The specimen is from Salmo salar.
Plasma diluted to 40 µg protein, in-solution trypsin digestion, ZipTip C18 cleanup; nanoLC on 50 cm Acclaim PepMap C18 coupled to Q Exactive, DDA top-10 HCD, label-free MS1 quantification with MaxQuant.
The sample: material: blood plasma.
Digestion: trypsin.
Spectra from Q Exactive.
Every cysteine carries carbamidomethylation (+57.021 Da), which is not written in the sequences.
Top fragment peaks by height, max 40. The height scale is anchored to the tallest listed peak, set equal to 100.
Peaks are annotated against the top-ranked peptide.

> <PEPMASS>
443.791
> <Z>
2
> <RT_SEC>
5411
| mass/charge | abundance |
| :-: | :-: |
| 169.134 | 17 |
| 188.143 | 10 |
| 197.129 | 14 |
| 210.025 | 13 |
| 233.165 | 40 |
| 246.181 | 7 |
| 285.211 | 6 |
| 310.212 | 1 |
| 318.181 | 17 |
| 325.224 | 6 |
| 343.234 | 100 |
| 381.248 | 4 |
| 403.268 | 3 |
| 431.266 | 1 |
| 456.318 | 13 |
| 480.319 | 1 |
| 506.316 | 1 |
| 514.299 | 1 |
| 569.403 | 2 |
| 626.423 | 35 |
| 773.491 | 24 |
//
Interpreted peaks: internal-PV-28 = 169.134, internal-PV = 197.129, a_2 = 233.165, y_2 = 246.181, internal-LPV = 310.212, b_3 = 318.181, y_3-18 = 325.224, y_3 = 343.234, internal-GLLP = 381.248, a_4 = 403.268, b_4 = 431.266, y_4 = 456.318, y_5 = 569.403, y_6 = 626.423, y_7 = 773.491
Candidate: IFGLLPVK, 99%
Calculated monoisotopic mass: 885.5688 Da | Intensity explained: 90% | Backbone bonds with an ion: 6 of 7 | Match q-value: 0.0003 | From protein: Alpha-2-macroglobulin (LOC106580921, A0A1S3NRT6) | Taxon: Salmo salar | Observed mass: 885.567 Da